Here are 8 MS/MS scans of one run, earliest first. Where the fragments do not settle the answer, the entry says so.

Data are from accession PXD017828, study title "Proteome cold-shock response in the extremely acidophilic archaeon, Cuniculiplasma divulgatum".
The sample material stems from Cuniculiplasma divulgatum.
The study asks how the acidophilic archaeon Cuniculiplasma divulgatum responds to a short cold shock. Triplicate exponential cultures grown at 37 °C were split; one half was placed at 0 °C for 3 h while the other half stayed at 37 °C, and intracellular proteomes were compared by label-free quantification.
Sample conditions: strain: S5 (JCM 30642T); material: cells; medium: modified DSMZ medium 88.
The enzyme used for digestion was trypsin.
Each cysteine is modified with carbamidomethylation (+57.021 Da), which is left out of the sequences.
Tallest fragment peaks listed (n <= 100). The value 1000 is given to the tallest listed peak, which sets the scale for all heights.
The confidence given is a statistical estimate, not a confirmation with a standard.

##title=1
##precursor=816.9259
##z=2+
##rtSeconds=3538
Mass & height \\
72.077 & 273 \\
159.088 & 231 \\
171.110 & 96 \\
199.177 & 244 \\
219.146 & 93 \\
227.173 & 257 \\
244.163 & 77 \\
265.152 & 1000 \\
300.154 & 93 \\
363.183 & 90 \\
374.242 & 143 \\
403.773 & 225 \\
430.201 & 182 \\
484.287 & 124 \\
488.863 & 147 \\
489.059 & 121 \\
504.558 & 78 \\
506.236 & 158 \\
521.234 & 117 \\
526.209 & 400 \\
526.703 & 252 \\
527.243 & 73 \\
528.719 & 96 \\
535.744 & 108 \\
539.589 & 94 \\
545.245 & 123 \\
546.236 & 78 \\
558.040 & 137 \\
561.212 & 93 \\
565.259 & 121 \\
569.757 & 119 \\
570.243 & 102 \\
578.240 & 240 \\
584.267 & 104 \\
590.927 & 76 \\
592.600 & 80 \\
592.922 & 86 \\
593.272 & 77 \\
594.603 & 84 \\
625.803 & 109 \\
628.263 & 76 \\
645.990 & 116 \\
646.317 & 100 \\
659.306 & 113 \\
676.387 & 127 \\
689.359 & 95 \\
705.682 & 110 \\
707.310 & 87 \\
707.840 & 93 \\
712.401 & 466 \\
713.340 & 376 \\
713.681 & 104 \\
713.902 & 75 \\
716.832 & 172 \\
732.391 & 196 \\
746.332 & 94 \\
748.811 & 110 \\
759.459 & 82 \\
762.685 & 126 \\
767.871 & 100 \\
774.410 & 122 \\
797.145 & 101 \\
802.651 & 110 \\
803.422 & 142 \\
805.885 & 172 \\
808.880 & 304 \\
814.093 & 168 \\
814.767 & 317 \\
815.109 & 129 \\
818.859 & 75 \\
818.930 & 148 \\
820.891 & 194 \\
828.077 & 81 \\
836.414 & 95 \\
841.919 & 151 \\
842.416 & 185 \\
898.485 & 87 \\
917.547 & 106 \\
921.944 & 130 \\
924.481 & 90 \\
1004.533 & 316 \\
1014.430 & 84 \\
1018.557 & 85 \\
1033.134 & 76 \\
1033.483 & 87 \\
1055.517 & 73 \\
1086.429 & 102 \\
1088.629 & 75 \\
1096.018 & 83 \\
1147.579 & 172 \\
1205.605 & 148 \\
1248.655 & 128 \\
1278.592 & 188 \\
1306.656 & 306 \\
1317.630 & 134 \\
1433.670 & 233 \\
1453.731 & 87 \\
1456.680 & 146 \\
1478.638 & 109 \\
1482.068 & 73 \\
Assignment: IAAECAELVVTDTIK
Posterior probability: 0.90
Chemical formula: C70H121N17O25S; Bonds covered: 4 of 14; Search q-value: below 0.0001; Neutral mass: 1631.837 Da
Peaks accounted for: 527.243 [b5-18] | 545.245 [b5] | 676.387 [y6] | 689.359 [y12(2+)] | 1088.629 [y10] | 1248.655 [y11]

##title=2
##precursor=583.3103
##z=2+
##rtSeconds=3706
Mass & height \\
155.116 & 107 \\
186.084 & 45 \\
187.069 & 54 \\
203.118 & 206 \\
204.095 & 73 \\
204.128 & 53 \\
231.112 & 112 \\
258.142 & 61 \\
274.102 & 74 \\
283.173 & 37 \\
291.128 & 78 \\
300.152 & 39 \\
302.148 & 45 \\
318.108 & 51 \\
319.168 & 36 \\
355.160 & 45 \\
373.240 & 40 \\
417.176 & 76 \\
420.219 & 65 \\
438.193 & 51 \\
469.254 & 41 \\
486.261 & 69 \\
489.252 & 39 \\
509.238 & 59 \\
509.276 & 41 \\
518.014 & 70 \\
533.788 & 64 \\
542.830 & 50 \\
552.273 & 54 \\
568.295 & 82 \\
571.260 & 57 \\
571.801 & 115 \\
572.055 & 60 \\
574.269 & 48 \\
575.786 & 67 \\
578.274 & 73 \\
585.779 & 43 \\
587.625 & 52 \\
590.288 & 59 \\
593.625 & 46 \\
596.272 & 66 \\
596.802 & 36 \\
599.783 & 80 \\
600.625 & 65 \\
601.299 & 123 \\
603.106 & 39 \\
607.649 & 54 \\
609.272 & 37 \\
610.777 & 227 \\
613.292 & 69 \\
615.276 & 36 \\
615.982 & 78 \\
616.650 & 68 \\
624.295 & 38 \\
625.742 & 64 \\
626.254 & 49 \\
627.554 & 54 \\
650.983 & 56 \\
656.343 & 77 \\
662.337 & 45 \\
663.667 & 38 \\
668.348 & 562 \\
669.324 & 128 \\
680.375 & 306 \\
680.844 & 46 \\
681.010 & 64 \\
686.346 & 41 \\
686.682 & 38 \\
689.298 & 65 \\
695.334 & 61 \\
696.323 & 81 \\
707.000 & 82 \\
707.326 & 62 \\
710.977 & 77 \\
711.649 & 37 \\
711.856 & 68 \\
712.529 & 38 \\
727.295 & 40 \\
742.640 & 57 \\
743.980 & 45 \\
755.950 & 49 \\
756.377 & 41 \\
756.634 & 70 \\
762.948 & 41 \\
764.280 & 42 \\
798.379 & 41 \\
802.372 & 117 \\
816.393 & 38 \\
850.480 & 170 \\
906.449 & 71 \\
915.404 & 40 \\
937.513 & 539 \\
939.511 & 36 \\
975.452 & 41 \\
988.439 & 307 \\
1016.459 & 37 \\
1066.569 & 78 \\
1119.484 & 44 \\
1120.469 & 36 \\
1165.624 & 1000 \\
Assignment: DISGILFTGSR
Posterior probability: 0.99
Chemical formula: C51H84N14O17; Bonds covered: 5 of 10; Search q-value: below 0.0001; Protein: L-glutamate gamma-semialdehyde dehydrogenase (CPM_1334, A0A1N5VFG4); Neutral mass: 1164.606 Da
Peaks accounted for: 302.148 [y3-17] | 319.168 [y3] | 355.160 [b4-18] | 420.219 [y4] | 469.254 [y9(2+)] | 486.261 [b5] | 680.375 [y6] | 850.480 [y8] | 937.513 [y9] | 1165.624 [p]

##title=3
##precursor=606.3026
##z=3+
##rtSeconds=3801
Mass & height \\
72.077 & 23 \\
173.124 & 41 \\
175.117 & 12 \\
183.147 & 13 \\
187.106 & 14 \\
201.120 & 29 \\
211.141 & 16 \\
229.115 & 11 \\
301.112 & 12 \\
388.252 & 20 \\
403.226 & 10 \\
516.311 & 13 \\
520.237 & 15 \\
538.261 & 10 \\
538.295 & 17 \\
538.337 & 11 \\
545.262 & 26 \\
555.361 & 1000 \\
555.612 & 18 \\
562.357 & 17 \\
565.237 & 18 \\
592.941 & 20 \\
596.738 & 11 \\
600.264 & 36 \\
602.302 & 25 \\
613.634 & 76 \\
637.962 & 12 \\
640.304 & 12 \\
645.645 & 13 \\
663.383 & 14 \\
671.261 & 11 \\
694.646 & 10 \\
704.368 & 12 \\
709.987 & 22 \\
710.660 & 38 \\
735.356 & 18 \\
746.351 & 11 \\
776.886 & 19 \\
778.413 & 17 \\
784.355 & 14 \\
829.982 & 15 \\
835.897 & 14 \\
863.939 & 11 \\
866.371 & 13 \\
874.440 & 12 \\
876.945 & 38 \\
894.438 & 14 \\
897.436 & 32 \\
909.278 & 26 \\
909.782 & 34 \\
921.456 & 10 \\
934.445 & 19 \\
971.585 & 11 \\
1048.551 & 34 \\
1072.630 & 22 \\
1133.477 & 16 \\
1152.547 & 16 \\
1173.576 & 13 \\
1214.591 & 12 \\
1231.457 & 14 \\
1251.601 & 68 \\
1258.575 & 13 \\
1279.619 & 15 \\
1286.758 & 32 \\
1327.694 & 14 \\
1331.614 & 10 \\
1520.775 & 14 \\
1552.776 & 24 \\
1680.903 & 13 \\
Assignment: APQAGLSGEDIDFIVER
Posterior probability: 0.90
Chemical formula: C79H125N21O28; Bonds covered: 7 of 16; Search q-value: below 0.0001; Neutral mass: 1815.886 Da
Peaks accounted for: 175.117 [y1] | 403.226 [y3] | 516.311 [y4] | 538.295 [b6] | 640.304 [y11(2+)] | 663.383 [y5] | 778.413 [y6] | 1279.619 [y11] | 1520.775 [y14]

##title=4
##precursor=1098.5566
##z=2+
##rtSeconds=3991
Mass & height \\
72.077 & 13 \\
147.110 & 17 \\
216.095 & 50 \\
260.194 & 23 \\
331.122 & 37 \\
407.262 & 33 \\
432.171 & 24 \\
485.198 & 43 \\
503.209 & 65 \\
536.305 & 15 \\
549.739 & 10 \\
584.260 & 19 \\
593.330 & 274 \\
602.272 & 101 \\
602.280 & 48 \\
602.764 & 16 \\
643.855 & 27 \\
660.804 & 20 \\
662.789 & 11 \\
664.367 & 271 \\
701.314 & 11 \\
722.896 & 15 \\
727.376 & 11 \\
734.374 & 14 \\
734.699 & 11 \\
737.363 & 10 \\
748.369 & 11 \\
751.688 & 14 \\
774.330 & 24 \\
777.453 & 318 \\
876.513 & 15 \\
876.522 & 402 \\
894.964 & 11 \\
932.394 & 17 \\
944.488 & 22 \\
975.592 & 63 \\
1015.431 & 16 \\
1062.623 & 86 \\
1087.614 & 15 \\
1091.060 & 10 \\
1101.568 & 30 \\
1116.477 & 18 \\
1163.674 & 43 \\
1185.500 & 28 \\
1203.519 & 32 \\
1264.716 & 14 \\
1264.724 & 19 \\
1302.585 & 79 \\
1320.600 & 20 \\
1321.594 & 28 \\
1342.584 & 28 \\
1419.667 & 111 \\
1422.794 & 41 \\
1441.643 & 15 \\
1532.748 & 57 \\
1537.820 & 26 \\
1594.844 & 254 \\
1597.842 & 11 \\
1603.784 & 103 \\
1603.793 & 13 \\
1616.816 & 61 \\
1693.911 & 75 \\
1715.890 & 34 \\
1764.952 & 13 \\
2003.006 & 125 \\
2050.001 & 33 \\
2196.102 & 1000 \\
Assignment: SQDTAVGDGTTTSVVLAGEFLK
Posterior probability: 0.99
Chemical formula: C94H154N24O36; Bonds covered: 19 of 21; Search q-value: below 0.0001; Protein: Thermosome subunit alpha (CPM_1359, A0A1N5VEY8); Neutral mass: 2195.099 Da
Peaks accounted for: 147.110 [y1] | 216.095 [b2] | 260.194 [y2] | 331.122 [b3] | 407.262 [y3] | 432.171 [b4] | 485.198 [b5-18] | 503.209 [b5] | 536.305 [y4] | 584.260 [b6-18] | 593.330 [y5] | 602.280 [b6] | 664.367 [y6] | 774.330 [b8] | 777.453 [y7] | 876.522 [y8] | 932.394 [b10] | 975.592 [y9] | 1015.431 [b11-18] | 1062.623 [y10] | 1116.477 [b12-18] | 1163.674 [y11] | 1203.519 [b13-18] | 1264.716 [y12] | 1302.585 [b14-18] | 1320.600 [b14] | 1321.594 [b14+i] | 1419.667 [b15] | 1422.794 [y14] | 1532.748 [b16] | 1537.820 [y15] | 1594.844 [y16] | 1603.784 [b17] | 1693.911 [y17] | 1764.952 [y18] | 2050.001 [b21] | 2196.102 [p]

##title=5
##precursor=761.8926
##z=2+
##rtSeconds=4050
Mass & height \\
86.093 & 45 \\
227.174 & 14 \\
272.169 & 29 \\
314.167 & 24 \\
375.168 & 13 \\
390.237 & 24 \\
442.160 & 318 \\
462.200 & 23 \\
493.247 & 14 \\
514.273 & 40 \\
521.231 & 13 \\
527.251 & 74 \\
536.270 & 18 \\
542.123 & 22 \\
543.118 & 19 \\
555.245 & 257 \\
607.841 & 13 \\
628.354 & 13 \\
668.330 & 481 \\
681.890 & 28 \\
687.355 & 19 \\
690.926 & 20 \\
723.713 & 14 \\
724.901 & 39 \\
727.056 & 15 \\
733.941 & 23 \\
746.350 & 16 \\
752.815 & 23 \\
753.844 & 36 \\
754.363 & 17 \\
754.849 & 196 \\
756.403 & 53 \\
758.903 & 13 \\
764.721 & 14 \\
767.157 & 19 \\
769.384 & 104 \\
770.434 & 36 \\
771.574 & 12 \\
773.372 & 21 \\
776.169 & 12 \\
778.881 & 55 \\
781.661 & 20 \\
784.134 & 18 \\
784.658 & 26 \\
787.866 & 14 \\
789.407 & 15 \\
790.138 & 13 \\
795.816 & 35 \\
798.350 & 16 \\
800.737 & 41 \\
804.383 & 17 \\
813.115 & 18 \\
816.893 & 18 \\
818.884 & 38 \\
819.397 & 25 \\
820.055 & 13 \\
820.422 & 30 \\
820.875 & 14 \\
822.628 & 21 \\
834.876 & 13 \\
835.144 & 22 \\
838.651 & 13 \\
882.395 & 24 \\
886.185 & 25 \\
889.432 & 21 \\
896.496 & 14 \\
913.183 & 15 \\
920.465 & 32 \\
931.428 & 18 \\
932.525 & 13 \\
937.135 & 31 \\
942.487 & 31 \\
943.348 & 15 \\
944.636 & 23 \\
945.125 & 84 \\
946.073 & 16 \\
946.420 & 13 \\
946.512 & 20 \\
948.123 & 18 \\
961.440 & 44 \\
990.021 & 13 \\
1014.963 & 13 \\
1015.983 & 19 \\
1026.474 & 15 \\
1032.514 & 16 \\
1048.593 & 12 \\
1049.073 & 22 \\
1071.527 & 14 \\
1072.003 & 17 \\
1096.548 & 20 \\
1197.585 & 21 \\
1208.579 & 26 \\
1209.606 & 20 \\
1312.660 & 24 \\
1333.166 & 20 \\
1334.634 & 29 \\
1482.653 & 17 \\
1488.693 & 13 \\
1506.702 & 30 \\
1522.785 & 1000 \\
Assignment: IPDDDLIYFGLNK
Posterior probability: 0.60
Neutral mass: 1521.771 Da
Peaks accounted for: 86.093 [immonium L/I] | 1312.660 [y11] | 1522.785 [p]

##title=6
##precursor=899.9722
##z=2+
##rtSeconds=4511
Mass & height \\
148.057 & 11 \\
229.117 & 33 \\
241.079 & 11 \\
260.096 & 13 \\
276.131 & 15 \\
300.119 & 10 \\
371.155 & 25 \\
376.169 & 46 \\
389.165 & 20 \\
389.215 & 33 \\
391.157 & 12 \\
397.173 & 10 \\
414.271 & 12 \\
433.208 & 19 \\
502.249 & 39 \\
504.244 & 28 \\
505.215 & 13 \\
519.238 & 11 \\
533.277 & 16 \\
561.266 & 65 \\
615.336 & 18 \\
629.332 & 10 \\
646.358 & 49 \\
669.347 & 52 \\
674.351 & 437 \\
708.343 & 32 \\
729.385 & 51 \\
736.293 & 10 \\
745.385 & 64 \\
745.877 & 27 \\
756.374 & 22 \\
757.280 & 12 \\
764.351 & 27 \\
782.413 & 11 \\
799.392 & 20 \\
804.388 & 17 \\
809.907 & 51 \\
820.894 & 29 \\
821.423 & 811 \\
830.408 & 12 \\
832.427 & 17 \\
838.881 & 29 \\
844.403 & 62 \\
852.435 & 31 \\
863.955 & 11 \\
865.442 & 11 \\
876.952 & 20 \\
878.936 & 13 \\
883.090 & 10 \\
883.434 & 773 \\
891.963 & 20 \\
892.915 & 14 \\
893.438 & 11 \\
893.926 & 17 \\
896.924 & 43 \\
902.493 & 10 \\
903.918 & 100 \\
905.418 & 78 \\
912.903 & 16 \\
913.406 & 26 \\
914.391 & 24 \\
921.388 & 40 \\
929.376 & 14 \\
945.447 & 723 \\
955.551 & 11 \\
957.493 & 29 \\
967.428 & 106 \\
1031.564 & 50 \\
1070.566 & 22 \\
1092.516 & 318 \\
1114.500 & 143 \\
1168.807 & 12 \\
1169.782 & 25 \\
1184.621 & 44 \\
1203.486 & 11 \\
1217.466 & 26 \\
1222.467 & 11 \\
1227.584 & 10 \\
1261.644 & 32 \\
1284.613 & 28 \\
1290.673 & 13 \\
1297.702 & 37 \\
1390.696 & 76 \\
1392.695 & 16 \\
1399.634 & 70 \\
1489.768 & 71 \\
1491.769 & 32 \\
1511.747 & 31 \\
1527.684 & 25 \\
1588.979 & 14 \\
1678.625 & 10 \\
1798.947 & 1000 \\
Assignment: DTTAIINLLDPINEEK
Posterior probability: 0.90
Chemical formula: C78H131N19O29; Bonds covered: 8 of 15; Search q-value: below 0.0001; Neutral mass: 1797.930 Da
Peaks accounted for: 300.119 [b3-18] | 371.155 [b4-18] | 389.165 [b4] | 502.249 [b5] | 519.238 [y4] | 615.336 [b6] | 729.385 [b7] | 844.403 [y7] | 955.551 [b9] | 957.493 [y8] | 1070.566 [b10] | 1184.621 [y10] | 1297.702 [y11] | 1798.947 [p]

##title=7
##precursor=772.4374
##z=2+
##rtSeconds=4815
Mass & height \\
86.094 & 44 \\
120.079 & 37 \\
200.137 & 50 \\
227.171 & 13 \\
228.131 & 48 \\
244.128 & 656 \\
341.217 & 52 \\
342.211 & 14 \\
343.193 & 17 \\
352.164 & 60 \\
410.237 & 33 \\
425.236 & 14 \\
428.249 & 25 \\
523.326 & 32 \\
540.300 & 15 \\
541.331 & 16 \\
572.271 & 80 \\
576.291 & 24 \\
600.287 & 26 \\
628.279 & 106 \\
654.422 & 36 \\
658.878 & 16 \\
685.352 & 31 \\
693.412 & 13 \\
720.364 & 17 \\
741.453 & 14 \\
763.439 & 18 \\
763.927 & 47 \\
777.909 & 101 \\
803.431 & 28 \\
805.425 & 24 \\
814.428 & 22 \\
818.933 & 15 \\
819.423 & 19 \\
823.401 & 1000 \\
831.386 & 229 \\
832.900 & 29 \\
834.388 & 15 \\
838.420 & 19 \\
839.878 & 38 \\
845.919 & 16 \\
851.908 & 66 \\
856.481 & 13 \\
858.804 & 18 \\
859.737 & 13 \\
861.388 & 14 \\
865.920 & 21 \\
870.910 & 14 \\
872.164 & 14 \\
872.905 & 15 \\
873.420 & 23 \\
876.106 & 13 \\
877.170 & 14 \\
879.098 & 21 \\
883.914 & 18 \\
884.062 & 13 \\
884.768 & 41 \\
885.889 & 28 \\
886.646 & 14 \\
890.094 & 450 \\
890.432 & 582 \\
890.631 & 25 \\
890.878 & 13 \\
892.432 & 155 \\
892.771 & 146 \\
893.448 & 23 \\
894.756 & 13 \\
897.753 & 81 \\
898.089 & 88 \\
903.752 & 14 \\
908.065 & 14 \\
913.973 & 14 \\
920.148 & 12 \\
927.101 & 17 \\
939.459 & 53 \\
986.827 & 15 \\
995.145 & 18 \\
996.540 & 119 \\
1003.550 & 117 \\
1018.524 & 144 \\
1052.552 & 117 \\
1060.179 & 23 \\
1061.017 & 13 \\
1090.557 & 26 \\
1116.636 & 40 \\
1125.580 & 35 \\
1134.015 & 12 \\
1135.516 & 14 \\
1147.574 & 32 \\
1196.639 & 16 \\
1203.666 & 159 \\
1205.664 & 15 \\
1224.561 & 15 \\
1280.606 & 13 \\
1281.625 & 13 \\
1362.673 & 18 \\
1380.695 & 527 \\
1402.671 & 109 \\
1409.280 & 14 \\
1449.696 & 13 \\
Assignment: NLLSLISNLNSDIK
Posterior probability: 0.90
Chemical formula: C67H118N18O23; Bonds covered: 7 of 13; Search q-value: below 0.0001; Protein: Homoserine dehydrogenase (CPM_0590, A0A1N5TK36); Neutral mass: 1542.860 Da
Peaks accounted for: 86.094 [immonium L/I] | 200.137 [a2] | 228.131 [b2] | 341.217 [b3] | 410.237 [b4-18] | 428.249 [b4] | 523.326 [b5-18] | 541.331 [b5] | 576.291 [y5] | 654.422 [b6] | 658.878 [y12(2+)] | 741.453 [b7] | 763.439 [p-18(2+)] | 763.927 [p-17(2+)] | 803.431 [y7] | 873.420 [y8-17] | 1003.550 [y9] | 1116.636 [y10] | 1203.666 [y11]

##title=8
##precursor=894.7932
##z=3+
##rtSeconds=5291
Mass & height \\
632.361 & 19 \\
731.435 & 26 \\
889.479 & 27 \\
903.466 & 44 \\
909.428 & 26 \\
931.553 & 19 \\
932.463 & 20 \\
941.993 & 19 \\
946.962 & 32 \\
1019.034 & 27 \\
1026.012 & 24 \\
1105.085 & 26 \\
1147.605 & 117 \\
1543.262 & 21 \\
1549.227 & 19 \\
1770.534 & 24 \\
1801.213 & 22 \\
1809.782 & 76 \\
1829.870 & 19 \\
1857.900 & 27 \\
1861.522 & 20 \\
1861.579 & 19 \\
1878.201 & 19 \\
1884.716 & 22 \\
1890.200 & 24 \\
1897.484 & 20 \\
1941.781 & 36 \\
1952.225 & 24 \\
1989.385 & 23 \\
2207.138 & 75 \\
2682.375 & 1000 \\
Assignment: STTVSGLFDDTEKEIQSLVGVSLEK
Posterior probability: 0.90
Chemical formula: C116H192N28O44; Bonds covered: 6 of 24; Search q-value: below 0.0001; Protein: Uncharacterized protein (CPM_1305, A0A1N5VC02); Neutral mass: 2681.358 Da
Peaks accounted for: 632.361 [y6] | 731.435 [y7] | 931.553 [y9] | 1019.034 [y18(2+)] | 1026.012 [b19(2+)] | 1147.605 [y21(2+)] | 2207.138 [b21]